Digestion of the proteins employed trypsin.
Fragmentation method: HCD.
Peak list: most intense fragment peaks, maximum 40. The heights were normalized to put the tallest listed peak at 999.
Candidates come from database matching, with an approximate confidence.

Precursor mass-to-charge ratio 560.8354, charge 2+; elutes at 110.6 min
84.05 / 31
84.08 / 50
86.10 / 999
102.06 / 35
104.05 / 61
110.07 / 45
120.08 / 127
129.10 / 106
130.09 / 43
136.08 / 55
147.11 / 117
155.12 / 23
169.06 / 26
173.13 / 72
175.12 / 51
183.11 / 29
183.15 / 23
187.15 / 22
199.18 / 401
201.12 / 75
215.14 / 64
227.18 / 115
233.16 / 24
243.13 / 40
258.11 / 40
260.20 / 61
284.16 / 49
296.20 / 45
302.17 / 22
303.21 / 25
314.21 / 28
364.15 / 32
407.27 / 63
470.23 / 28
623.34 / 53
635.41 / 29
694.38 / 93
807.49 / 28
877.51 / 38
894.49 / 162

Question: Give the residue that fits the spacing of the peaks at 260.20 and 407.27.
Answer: Peak-to-peak difference 147.07; matches phenylalanine (F), residue mass 147.07.

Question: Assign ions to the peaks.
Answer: 147.11 y1 +K; 260.20 y2 +L; 407.27 y3 +F; 623.34 y5 +SE; 694.38 y6 +A; 894.49 y8 +SL; 227.18 b2 +LL; 314.21 b3 +S; 129.10 y1-H2O; 130.09 y1-NH3; 296.20 b3-H2O; 199.18 a2; 173.13 internal LS-CO; 183.11 internal LS-H2O; 201.12 internal LS; 364.15 internal SEF; 84.05 imm(E-H2O); 84.08 imm(K-NH3); 86.10 imm(L/I); 102.06 imm(E); 120.08 imm(F)

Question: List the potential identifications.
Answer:
1) LLSLASEFLK (near certain, 99%)

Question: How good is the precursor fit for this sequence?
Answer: Calc. m/z 560.8343, error +2.0 ppm.

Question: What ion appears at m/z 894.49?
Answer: The annotation at m/z 894.49 is y8, which stands for the last 8 residues (SLASEFLK), charge 1+.

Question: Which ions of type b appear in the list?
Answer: b2 and b3.

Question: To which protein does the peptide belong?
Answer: Kinesin-like protein KIF14 (Kif14, L0N7N1), residues 1525 to 1534.